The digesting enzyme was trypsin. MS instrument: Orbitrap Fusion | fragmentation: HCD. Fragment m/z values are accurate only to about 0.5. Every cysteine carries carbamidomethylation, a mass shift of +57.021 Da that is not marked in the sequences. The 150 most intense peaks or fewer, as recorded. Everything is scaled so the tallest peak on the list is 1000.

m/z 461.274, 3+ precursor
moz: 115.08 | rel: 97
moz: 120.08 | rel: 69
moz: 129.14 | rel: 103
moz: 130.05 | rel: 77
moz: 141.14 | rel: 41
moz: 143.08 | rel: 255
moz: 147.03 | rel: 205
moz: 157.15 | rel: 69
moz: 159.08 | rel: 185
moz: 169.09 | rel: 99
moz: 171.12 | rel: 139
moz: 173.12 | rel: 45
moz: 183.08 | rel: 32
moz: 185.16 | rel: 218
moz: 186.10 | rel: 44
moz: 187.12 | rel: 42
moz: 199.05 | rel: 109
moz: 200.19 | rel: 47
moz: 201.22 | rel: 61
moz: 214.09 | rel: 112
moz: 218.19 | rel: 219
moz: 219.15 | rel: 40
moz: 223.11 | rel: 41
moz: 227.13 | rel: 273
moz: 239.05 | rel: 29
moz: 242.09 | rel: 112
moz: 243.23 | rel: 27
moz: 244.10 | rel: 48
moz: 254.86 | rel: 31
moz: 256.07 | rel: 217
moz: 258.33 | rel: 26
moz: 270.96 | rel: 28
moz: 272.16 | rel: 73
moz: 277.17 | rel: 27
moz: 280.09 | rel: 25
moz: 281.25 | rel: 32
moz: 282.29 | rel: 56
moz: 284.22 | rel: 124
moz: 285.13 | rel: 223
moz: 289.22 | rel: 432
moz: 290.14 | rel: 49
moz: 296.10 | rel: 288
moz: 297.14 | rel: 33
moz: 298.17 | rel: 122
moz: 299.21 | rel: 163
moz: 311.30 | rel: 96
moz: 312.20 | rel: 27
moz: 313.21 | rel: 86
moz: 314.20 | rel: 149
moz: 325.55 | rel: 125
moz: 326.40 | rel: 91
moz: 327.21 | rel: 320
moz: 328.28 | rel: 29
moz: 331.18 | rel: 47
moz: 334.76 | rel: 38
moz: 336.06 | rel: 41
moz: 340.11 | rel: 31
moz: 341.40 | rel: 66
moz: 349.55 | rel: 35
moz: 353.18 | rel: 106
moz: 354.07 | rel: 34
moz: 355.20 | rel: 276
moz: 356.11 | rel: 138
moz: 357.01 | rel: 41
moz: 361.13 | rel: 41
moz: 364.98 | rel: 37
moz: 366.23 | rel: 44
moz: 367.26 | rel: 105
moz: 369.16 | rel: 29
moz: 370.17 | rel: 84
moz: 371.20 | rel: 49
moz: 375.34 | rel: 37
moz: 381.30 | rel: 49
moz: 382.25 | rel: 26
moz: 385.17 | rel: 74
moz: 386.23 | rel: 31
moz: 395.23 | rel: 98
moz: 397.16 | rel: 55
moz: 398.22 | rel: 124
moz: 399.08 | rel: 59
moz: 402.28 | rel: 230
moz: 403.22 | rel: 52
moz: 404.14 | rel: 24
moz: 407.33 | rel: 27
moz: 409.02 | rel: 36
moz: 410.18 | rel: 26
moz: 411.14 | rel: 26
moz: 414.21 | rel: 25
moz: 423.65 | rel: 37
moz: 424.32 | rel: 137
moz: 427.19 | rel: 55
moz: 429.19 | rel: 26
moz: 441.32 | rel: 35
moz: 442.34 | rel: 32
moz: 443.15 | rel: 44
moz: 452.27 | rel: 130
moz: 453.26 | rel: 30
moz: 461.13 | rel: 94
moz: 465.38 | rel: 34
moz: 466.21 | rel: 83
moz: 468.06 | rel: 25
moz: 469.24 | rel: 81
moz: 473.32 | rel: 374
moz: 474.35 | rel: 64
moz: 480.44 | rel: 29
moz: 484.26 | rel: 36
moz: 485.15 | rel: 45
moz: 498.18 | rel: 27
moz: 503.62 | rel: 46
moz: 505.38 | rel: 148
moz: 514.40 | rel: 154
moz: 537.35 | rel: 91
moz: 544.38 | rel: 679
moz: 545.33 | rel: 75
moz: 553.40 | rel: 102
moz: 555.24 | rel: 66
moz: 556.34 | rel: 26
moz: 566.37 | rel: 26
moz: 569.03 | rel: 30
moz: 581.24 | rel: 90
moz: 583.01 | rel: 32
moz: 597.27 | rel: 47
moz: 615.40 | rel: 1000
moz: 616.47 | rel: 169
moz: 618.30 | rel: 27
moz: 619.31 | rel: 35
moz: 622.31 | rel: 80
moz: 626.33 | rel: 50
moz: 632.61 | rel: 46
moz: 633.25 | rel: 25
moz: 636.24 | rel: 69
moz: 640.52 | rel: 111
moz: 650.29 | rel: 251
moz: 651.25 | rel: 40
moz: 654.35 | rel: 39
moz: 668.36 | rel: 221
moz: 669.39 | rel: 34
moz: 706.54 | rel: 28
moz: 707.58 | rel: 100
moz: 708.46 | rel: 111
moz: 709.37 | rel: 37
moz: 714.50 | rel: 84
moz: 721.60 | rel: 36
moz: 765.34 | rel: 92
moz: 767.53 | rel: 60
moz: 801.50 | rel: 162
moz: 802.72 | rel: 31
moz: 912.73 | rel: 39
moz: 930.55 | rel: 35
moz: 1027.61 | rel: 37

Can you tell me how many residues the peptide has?
Its length is 15 residues.

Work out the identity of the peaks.
147.03 y1
218.19 y2
289.22 y3
402.28 y4
473.32 y5
544.38 y6
615.40 y7
714.50 y8
801.50 y9
930.55 y10
1027.61 y11
514.40 y11++
171.12 b2
284.22 b3
355.20 b4
452.27 b5
581.24 b6
668.36 b7
767.53 b8
129.14 y1-H2O
143.08 a2
327.21 a4
424.32 a5
403.22 y4 M+1
453.26 b5 M+1
474.35 y5 M+1
545.33 y6 M+1
616.47 y7 M+1
669.39 b7 M+1

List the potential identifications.
LGIAPESVAAAIAAK
Estimated probability: 0.99
Not ruled out: n/a